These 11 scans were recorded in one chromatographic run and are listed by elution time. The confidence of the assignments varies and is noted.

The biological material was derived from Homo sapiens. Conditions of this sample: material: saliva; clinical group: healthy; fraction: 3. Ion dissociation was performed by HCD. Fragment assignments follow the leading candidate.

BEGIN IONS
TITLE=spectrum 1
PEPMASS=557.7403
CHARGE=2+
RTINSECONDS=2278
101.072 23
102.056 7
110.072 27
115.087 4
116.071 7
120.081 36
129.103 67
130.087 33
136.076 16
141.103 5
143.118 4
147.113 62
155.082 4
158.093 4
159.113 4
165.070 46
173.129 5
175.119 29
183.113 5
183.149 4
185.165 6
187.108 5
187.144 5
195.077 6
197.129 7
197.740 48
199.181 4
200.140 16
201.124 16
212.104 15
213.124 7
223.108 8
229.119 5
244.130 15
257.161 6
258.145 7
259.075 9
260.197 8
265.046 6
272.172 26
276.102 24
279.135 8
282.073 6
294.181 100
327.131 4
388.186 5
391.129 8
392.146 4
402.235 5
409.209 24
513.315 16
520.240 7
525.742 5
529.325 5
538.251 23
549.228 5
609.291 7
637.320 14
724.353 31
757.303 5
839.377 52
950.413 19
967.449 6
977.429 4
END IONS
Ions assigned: y1 (147.113), y2 (294.181), y3 (409.209), y4 (538.251), y5 (637.320), y6 (724.353), y7 (839.377), b2 (276.102), b3 (391.129), y1-H2O (129.103), y1-NH3 (130.087), y4-H2O (520.240), y8-NH3 (950.413), b2-CH4SO (212.104), b2-NH3 (259.075), b3-CH4SO (327.131), b7-CH4SO (757.303), prec-CH4SO 2+ (525.742), prec-NH3 2+ (549.228), internal SV-CO (159.113), internal SV (187.108), internal VE-CO (201.124), internal VE (229.119), internal EDF (392.146), imm. Q (101.072), imm. E (102.056), imm. F (120.081)
First choice: M(ox)QDSVEDFK - 99%
PTMs: oxidation on M1; Explained intensity: 60%; Backbone bonds with an ion: 7 of 8; Residues the ladder does not order: M1-Q2

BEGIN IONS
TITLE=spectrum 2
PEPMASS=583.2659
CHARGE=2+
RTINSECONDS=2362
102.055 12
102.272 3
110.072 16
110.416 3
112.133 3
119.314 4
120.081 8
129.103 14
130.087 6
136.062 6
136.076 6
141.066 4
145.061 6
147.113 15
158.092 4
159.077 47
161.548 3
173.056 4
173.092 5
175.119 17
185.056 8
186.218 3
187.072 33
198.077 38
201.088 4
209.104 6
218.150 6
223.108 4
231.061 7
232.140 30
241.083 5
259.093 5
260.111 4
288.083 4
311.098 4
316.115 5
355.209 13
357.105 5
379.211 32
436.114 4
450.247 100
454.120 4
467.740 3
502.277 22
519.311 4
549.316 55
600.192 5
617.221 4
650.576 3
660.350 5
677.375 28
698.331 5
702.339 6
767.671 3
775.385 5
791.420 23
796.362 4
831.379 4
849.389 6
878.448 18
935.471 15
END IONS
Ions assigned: y1 (175.119), y2 (232.140), y3 (379.211), y4 (450.247), y5 (549.316), y6 (677.375), y7 (791.420), y8 (878.448), y9 (935.471), b2 (231.061), b3 (288.083), b6 (617.221), y1-NH3 (158.092), y6-NH3 (660.350), b4-H2O (357.105), b6-NH3 (600.192), internal GS (145.061), internal N(deam)G (173.056), imm. F (120.081)
First choice: DN(deam)GSNQVAFGR - 99%
PTMs: deamidation on N2; Explained intensity: 51%; Backbone bonds with an ion: 9 of 10; Residues the ladder does not order: D1-N2

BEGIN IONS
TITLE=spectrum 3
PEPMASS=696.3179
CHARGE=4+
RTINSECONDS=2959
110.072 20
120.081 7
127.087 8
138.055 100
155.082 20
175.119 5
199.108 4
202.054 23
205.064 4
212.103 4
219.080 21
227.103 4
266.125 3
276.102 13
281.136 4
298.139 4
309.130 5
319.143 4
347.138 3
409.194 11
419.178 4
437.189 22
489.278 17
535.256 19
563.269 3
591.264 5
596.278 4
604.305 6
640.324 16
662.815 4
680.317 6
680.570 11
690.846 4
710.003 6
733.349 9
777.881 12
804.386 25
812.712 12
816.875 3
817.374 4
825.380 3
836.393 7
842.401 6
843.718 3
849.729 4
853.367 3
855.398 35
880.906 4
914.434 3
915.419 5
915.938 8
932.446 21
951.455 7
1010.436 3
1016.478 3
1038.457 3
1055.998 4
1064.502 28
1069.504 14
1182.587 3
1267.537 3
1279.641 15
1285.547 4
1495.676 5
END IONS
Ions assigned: y1 (175.119), y4 (489.278), y5 (604.305), y6 (733.349), y7 (804.386), y8 (932.446), y9 (1069.504), y9 2+ (535.256), y10 (1182.587), y11 (1279.641), y11 2+ (640.324), y12 2+ (690.846), y14 2+ (777.881), y15 2+ (842.401), y16 2+ (915.938), y17 2+ (951.455), y19 2+ (1064.502), y19 3+ (710.003), y23 3+ (812.712), y24 3+ (836.393), y25 3+ (855.398), b2 (219.080), b3 (276.102), b4 (347.138), y8-H2O (914.434), y8-NH3 (915.419), y19-NH3 2+ (1055.998), b2-CH4SO (155.082), b3-CH4SO (212.103), b8-CH4SO (591.264), a4 (319.143), prec-CH4SO 4+ (680.317), internal TP (199.108), internal M(ox)G (205.064), internal PE (227.103), internal HQ (266.125), internal PEA (298.139), internal GGGH (309.130), imm. H (110.072), imm. F (120.081), prec-CH4SO 4+ 13C (680.570)
First choice: AM(ox)GAGGGHPEAFESSTPLHQAEDSQVR - 99%
PTMs: oxidation on M2; Explained intensity: 65%; Backbone bonds with an ion: 18 of 26; Residues the ladder does not order: A1-M2, G5-H8, P9-E10, S24-V26

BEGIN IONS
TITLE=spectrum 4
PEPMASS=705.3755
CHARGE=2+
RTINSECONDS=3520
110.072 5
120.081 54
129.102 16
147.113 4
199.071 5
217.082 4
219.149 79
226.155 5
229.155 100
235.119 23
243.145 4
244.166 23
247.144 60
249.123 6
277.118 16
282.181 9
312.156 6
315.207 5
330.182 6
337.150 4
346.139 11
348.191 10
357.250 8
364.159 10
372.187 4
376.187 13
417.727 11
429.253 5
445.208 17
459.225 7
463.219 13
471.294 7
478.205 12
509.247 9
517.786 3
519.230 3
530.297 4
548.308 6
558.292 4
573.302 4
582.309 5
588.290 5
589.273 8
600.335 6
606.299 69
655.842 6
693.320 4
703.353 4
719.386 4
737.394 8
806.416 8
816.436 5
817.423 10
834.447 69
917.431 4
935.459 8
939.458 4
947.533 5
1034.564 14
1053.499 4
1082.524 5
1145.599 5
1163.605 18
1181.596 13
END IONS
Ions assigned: y2 (229.155), y3 (357.250), y4 (471.294), y5 (600.335), y6 (737.394), y7 (834.447), y7 2+ (417.727), y8 (947.533), y9 (1034.564), y9 2+ (517.786), y10 (1163.605), y10 2+ (582.309), y11 2+ (655.842), b2 (247.144), b3 (376.187), b4 (463.219), b8 (939.458), b9 (1053.499), b10 (1181.596), y6-H2O (719.386), y7-H2O (816.436), y7-NH3 (817.423), y10-H2O (1145.599), y10-H2O 2+ (573.302), b4-H2O (445.208), b5-H2O (558.292), a2 (219.149), a3 (348.191), internal Q(deam)S-H2O (199.071), internal Q(deam)S (217.082), internal KP (226.155), internal PH (235.119), internal NK (243.145), internal FQ(deam)-CO (249.123), internal FQ(deam) (277.118), internal PHE (364.159), internal ENK (372.187), internal PHEN (478.205), internal HENK (509.247), internal PHENK (606.299), internal PHENKP (703.353), imm. H (110.072), imm. F (120.081)
First choice: VFQ(deam)SLPHENKPL - 99%
PTMs: deamidation on Q3; Explained intensity: 83%; Backbone bonds with an ion: 10 of 11; Residues the ladder does not order: P11-L12

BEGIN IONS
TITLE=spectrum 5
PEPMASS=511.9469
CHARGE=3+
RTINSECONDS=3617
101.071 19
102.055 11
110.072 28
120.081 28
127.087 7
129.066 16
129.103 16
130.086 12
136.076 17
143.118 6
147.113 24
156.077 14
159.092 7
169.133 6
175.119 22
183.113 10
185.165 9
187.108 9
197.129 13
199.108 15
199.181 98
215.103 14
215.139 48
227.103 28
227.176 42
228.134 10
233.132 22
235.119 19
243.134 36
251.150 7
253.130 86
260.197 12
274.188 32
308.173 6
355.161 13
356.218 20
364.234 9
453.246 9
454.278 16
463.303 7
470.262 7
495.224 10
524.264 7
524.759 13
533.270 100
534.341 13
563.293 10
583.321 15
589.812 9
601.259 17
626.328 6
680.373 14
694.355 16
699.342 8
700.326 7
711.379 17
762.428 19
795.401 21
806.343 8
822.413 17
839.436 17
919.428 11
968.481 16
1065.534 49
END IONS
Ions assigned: y1 (147.113), y2 (260.197), y4 (454.278), y5 (583.321), y6 (711.379), y7 (839.436), y8 (968.481), y9 (1065.534), y9 2+ (533.270), y10 2+ (589.812), b2 (227.176), b3 (356.218), y1-H2O (129.103), y1-NH3 (130.086), y7-NH3 (822.413), y9-H2O 2+ (524.264), y9-NH3 2+ (524.759), a2 (199.181), internal PE-CO (199.108), internal LE-CO (215.139), internal PE (227.103), internal LE (243.134), internal HL (251.150), internal GHL (308.173), internal PEQ (355.161), imm. Q (101.071), imm. E (102.055), imm. H (110.072)
First choice: LLELPEQQEGHLK - 99%
PTMs: none; Explained intensity: 57%; Backbone bonds with an ion: 10 of 12; Residues the ladder does not order: G10-H11

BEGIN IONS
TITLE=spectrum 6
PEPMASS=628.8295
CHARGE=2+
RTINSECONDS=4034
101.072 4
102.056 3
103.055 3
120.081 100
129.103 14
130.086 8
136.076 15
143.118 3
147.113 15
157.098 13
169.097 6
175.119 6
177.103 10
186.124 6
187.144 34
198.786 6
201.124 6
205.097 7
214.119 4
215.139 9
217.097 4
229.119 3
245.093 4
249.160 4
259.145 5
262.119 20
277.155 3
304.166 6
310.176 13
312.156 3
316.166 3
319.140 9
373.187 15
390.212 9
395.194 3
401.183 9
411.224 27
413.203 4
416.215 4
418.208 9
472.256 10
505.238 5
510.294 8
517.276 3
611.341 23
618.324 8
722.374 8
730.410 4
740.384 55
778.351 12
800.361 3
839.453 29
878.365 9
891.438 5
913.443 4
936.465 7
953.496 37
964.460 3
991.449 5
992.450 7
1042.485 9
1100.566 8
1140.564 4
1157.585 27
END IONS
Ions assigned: y1 (147.113), y2 (310.176), y3 (411.224), y4 (510.294), y5 (611.341), y6 (740.384), y7 (839.453), y8 (953.496), y9 (1100.566), y10 (1157.585), b2 (157.098), b3 (304.166), b4 (418.208), b5 (517.276), y1-NH3 (130.086), y6-H2O (722.374), y8-NH3 (936.465), y10-NH3 (1140.564), b4-NH3 (401.183), a2 (129.103), a4 (390.212), internal GF-CO (177.103), internal NV-CO (186.124), internal TV (201.124), internal GF (205.097), internal NV (214.119), internal VE (229.119), internal FN (262.119), internal GFN (319.140), imm. E (102.056), imm. F (120.081), imm. Y (136.076)
First choice: VGFNVETVTYK - 99%
PTMs: none; Explained intensity: 71%; Backbone bonds with an ion: 10 of 10; Residues the ladder does not order: none

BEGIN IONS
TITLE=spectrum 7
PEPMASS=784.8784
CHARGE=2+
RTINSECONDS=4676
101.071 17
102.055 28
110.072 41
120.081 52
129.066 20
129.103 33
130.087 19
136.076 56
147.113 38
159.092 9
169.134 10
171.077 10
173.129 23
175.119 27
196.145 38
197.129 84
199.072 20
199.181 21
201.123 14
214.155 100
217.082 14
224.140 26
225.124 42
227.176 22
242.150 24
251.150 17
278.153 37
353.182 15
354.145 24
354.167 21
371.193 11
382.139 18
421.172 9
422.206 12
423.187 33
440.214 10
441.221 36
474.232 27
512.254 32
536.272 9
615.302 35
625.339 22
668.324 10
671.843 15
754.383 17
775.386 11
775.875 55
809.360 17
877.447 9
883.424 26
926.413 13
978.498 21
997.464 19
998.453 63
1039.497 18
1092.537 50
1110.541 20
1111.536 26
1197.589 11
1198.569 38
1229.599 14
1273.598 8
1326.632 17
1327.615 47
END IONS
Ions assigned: y1 (147.113), y2 (278.153), y3 (441.221), y4 (512.254), y5 (625.339), y6 (754.383), y7 (883.424), y8 (998.453), y9 (1111.536), y10 (1198.569), y11 (1327.615), b2 (242.150), b3 (371.193), y1-H2O (129.103), y1-NH3 (130.087), b2-H2O (224.140), b2-NH3 (225.124), b3-H2O (353.182), b3-NH3 (354.167), b4-H2O (440.214), b6-H2O (668.324), b8-H2O (926.413), b9-H2O (1039.497), b10-H2O (1110.541), b11-H2O (1273.598), a1 (101.071), a2 (214.155), prec-H2O 2+ (775.875), internal SL-CO (173.129), internal ES-H2O (199.072), internal SL (201.123), internal ES (217.082), imm. E (102.055), imm. Y (136.076)
First choice: QIESLN(deam)EELAYMK - 99%
PTMs: deamidation on N6; Explained intensity: 58%; Backbone bonds with an ion: 11 of 12; Residues the ladder does not order: Q1-I2

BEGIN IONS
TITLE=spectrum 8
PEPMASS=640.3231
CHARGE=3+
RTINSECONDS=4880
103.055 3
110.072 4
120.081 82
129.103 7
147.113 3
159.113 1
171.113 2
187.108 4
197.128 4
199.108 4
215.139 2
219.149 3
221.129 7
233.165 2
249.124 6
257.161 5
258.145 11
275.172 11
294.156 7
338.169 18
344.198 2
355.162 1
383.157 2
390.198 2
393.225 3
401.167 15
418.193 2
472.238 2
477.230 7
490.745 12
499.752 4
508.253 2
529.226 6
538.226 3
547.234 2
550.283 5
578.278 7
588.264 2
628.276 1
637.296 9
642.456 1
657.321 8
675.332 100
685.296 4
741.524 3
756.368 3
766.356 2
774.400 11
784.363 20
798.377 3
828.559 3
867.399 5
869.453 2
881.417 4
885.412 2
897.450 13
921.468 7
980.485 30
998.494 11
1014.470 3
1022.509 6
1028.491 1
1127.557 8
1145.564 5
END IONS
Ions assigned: y1 (147.113), y2 (275.172), y3 (390.198), y4 (477.230), y5 (578.278), y6 (675.332), y6 2+ (338.169), y7 (774.400), y8 (921.468), y9 (1022.509), b3 (294.156), b4 (393.225), b5 (508.253), b6 (637.296), b7 (784.363), b8 (897.450), b9 (998.494), b9 2+ (499.752), b10 (1145.564), y2-H2O (257.161), y2-NH3 (258.145), y6-H2O (657.321), b7-H2O (766.356), b9-H2O (980.485), b9-H2O 2+ (490.745), b10-H2O (1127.557), a2 (129.103), a7 (756.368), a8 (869.453), internal PT-CO (171.113), internal VP (197.128), internal PT (199.108), internal LT (215.139), internal TF-CO (221.129), internal TF (249.124), internal FVP (344.198), internal PTSD (401.167), internal PTSDQ (529.226), imm. H (110.072), imm. F (120.081)
First choice: VGHVDEFLTFVPTSDQK - 99%
PTMs: none; Explained intensity: 88%; Backbone bonds with an ion: 14 of 16; Residues the ladder does not order: V1-H3

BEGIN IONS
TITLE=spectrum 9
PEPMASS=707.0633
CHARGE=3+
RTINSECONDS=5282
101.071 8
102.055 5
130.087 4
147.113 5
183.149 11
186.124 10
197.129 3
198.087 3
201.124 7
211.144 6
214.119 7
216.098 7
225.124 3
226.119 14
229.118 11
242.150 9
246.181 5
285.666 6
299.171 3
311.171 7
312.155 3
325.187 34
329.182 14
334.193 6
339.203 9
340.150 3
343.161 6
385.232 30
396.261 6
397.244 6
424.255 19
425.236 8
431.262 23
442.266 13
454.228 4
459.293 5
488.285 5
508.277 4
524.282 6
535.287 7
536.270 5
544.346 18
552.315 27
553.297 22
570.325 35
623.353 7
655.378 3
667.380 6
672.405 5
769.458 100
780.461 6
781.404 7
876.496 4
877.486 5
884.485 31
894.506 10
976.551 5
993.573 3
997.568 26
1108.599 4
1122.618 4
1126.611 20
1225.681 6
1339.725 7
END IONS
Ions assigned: y1 (147.113), y2 (246.181), y4 (431.262), y5 (544.346), y6 (672.405), y7 (769.458), y7 2+ (385.232), y8 (884.485), y9 (997.568), y10 (1126.611), y11 (1225.681), y12 (1339.725), b2 (216.098), b3 (329.182), b4 (442.266), b5 (570.325), b6 (667.380), b7 (780.461), b8 (894.506), b9 (993.573), b10 (1122.618), y1-NH3 (130.087), y6-NH3 (655.378), y10-H2O (1108.599), b2-H2O (198.087), b3-H2O (311.171), b3-NH3 (312.155), b4-H2O (424.255), b4-NH3 (425.236), b5-H2O (552.315), b5-NH3 (553.297), b8-H2O (876.496), b8-NH3 (877.486), b9-NH3 (976.551), a1 (101.071), internal PL-CO (183.149), internal NV-CO (186.124), internal SL (201.124), internal PL (211.144), internal NV (214.119), internal QP (226.119), internal VE (229.118), internal LQ (242.150), internal QIG (299.171), internal PLN (325.187), internal LQP (339.203), internal NVE (343.161), internal IDPQ (454.228), internal PQIGQ (524.282), internal PQIGQV (623.353), imm. E (102.055)
First choice: QSLLQPLNVEIDPQIGQVK - 99%
PTMs: none; Explained intensity: 91%; Backbone bonds with an ion: 16 of 18; Residues the ladder does not order: Q1-S2, G16-Q17

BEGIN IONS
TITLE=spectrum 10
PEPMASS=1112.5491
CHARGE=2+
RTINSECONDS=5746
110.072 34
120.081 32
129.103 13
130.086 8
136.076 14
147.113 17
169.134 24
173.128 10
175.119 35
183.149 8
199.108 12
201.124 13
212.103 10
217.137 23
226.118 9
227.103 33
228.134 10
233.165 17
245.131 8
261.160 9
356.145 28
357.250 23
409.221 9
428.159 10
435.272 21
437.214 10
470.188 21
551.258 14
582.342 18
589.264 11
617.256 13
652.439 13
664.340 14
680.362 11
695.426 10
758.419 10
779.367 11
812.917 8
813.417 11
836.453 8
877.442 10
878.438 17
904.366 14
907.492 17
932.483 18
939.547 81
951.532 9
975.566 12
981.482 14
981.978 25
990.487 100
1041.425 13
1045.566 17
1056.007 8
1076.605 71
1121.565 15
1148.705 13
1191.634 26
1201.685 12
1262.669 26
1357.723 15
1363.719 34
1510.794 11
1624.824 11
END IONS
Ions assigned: y1 (175.119), y3 (435.272), y4 (582.342), y5 (695.426), y7 (939.547), y8 (1076.605), y9 (1191.634), y10 (1262.669), y11 (1363.719), y12 (1510.794), y13 (1624.824), y13 2+ (812.917), y14 2+ (877.442), y16 2+ (990.487), y17 2+ (1056.007), b2 (245.131), y16-H2O 2+ (981.482), y16-NH3 2+ (981.978), a2 (217.137), internal PE-CO (199.108), internal PE (227.103), internal FL-CO (233.165), internal FL (261.160), internal PEE (356.145), internal PEEN (470.188), internal PEENF (617.256), imm. H (110.072), imm. F (120.081), y13 2+ 13C (813.417)
First choice: LMPEENFTADHPFLFFIR - 99%
PTMs: none; Explained intensity: 62%; Backbone bonds with an ion: 14 of 17; Residues the ladder does not order: P3-E4, P12-F13, F16-I17

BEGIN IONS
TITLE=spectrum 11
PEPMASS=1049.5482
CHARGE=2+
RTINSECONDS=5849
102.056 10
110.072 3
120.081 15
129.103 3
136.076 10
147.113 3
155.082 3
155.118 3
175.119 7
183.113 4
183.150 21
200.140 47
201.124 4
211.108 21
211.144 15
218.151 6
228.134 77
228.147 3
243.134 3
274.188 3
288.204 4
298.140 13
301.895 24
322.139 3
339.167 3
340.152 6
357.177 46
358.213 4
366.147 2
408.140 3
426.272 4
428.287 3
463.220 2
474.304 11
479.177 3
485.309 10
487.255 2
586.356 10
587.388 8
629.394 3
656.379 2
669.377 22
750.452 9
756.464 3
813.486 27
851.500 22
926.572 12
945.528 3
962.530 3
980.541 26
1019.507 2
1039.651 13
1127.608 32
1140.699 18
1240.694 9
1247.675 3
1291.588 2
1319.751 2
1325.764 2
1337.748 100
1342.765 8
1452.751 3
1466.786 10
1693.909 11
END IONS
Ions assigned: y1 (175.119), y2 (288.204), y4 (474.304), y5 (587.388), y6 (750.452), y7 (851.500), y8 (980.541), y9 (1127.608), y10 (1240.694), y11 (1337.748), y11 2+ (669.377), y12 (1466.786), y14 (1693.909), y8-H2O (962.530), internal NLE-H2O (339.167), internal NLE (357.177), internal PLF (358.213), internal EPLF (487.255), imm. E (102.056), imm. F (120.081), imm. Y (136.076)
First choice: TSSKNLEPLFETYLSVLR via the M+1 peak - 70%; or TSSKN(deam)LEPLFETYLSVLR - 20%